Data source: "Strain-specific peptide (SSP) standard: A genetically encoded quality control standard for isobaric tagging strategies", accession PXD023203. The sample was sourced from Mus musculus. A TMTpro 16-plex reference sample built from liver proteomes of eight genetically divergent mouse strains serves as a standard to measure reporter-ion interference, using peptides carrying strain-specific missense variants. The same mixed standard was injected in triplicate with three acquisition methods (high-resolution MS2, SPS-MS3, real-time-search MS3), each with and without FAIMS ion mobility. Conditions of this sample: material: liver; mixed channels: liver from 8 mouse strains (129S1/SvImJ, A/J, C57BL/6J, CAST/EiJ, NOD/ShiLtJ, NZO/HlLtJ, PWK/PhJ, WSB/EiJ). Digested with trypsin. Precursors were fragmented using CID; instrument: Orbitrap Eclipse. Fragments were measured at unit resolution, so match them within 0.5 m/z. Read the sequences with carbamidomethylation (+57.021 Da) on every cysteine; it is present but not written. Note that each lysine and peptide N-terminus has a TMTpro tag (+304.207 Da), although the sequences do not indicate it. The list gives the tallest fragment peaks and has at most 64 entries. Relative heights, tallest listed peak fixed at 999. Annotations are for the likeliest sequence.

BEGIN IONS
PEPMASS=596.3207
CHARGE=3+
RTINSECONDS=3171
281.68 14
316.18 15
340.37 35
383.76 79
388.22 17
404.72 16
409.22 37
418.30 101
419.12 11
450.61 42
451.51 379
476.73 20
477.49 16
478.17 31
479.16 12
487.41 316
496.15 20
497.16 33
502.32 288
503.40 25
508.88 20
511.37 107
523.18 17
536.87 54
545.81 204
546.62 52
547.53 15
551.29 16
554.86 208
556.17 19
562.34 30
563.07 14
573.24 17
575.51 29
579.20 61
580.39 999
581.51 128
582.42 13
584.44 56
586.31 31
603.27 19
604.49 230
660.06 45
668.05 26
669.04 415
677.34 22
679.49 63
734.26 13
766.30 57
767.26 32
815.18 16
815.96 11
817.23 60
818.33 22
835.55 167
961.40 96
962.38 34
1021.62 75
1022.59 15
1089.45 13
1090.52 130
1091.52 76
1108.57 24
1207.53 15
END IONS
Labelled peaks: 451.51 = y1 | 580.39 = y2 | 679.49 = y3 | 340.37 = y3^2 | 383.76 = y4^2 | 476.73 = y5^2 | 677.34 = b3 | 835.55 = b5 | 418.30 = b5^2 | 1021.62 = b6 | 511.37 = b6^2 | 1108.57 = b7 | 554.86 = b7^2 | 604.49 = b8^2 | 669.04 = b9^2 | 562.34 = y2-H2O | 502.32 = b6-H2O^2 | 1090.52 = b7-H2O | 545.81 = b7-H2O^2 | 660.06 = b9-H2O^2 | 581.51 = y2+i | 1022.59 = b6+i | 1091.52 = b7-H2O+i
Leading candidate: NEEGTWSVEK
Estimated probability: 99%
PTMs: only the fixed ones
Elemental formula: C66[13C]14H125N15[15N]4O26
Calculated monoisotopic mass: 1785.9394 Da
Precursor mass error: +0.5 ppm
Explained intensity: 73%
Cleavages seen: 6 of 9
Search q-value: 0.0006
Protein match: Selenium-binding protein 2 (Selenbp2, Q63836)
Position in protein: 280-289